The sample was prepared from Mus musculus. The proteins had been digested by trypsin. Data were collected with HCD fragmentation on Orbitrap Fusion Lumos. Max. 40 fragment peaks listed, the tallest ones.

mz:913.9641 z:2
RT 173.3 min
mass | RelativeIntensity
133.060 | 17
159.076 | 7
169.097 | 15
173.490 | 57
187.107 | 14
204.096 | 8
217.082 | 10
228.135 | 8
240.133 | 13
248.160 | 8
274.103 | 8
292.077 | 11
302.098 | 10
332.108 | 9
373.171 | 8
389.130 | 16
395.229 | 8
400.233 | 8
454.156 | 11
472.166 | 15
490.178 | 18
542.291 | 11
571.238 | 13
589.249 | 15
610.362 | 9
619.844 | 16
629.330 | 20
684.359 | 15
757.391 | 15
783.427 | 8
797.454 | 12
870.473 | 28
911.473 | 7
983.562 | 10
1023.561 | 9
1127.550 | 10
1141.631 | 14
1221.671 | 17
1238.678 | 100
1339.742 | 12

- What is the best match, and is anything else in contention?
  1) VSADDTPGTILQSFFTK 99%

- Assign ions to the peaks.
  159.076 = internal SA, 169.097 = b2-18, 187.107 = b2, 217.082 = internal DT, 240.133 = b3-18, 248.160 = y2, 274.103 = internal SAD, 302.098 = internal ADD, 332.108 = internal DDT, 373.171 = b4, 389.130 = internal SADD, 395.229 = y3, 542.291 = y4, 571.238 = b6-18, 589.249 = b6, 619.844 = y11^2+, 629.330 = y5, 757.391 = y6, 870.473 = y7, 983.562 = y8, 1141.631 = y10, 1221.671 = y11-17, 1238.678 = y11, 1339.742 = y12

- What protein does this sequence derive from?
  Phosphatidylinositol 4,5-bisphosphate 3-kinase catalytic subunit gamma isoform (Pik3cg, Q9JHG7), residues 235 to 251.

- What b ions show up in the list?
  b2, b4 and b6.

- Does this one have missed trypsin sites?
  Missed cleavages: none.